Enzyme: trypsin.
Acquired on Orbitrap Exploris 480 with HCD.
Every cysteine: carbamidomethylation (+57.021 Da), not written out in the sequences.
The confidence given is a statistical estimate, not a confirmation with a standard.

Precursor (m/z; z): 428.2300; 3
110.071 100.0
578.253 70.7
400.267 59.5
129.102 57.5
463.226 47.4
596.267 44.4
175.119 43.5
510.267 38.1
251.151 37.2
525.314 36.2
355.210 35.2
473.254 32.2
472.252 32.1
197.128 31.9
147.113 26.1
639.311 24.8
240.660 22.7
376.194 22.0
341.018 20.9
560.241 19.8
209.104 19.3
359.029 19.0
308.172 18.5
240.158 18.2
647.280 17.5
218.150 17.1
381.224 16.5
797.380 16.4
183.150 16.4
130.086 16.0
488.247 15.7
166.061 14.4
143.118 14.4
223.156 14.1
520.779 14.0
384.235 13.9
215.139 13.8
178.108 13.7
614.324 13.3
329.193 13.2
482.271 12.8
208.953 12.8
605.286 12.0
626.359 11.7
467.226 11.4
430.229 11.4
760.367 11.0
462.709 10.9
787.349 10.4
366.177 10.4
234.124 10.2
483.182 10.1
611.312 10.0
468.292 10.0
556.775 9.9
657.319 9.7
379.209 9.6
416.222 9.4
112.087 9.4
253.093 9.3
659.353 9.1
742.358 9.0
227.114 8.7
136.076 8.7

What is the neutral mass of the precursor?
The m/z less the proton mass (1.00728), all multiplied by 3, is 1281.668 Da.

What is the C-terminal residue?
K (lysine).

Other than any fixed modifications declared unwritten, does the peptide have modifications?
Modifications to report: none.

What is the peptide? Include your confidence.
EIREETGIHAK
Chance of being right: 0.99

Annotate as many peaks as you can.
110.071 is imm H, 112.087 is imm R-NH3, 129.102 is y1-H2O, 130.086 is y1-NH3, 147.113 is y1, 178.108 is y3²⁺, 215.139 is a2, 218.150 is y2, 308.172 is internal GIH, 355.210 is y3, 379.209 is internal GIHA, 381.224 is b3-H2O, 468.292 is y4, 510.267 is b4-H2O, 520.779 is y9²⁺, 525.314 is y5, 626.359 is y6, 639.311 is b5-H2O, 657.319 is b5, 797.380 is b7-H2O

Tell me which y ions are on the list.
y1, y2, y3, y4, y5, y6 and y9.